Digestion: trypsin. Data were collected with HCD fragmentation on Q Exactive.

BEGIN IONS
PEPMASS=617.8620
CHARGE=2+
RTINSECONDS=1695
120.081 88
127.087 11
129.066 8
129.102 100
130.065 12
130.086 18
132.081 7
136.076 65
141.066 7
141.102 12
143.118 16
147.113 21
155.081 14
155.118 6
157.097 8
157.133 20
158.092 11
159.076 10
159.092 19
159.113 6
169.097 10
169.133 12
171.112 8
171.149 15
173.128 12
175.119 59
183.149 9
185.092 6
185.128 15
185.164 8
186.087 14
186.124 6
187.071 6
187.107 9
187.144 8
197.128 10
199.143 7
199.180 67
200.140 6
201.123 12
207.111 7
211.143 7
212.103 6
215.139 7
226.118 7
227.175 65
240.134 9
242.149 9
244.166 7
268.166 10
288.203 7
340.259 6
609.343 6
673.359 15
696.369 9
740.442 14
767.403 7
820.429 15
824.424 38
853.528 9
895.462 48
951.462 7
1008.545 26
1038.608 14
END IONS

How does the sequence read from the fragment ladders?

The precursor m/z of 617.8620 at charge 2+ translates to a neutral mass of 1233.709 Da.

y series from the C-terminal end, starting value H2O + H+ (19.018):
y1 175.119: +156.101 = R
y2 288.203: +113.084 = L/I
y? 696.369: +408.166 = a stretch that the mass alone does not identify
y? 767.403: +71.034 = A
y? 824.424: +57.021 = G
y? 895.462: +71.038 = A
y? 1008.545: +113.083 = L/I
Subtract the last y ion from the whole peptide (MH+): 226.17 = perhaps L/I + L/I

b ladder, read from the N-terminal end, beginning with a proton (1.007):
b2 227.175: +226.168 = perhaps L/I + L/I
b3 340.259: +113.084 = L/I

Putting the steps together: [226.168 Da]LAGA[408.166 Da]LR. This is not a full sequence. Read L as L or I.

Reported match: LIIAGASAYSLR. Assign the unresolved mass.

LI weighs 226.168, for the gap of 226.168.
SAYS weighs 408.164, for the gap of 408.166.
Calculated mass 1233.708 Da; observed 1233.709 Da.

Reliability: near certain
Peak labels:
- 136.08: Y immonium
- 158.09: y1-NH3
- 175.12: y1
- 199.18: a2
- 227.18: b2
- 242.15: int IAG
- 288.20: y2
- 340.26: b3
- 696.37: y6
- 767.40: y7
- 824.42: y8
- 895.46: y9
- 1008.55: y10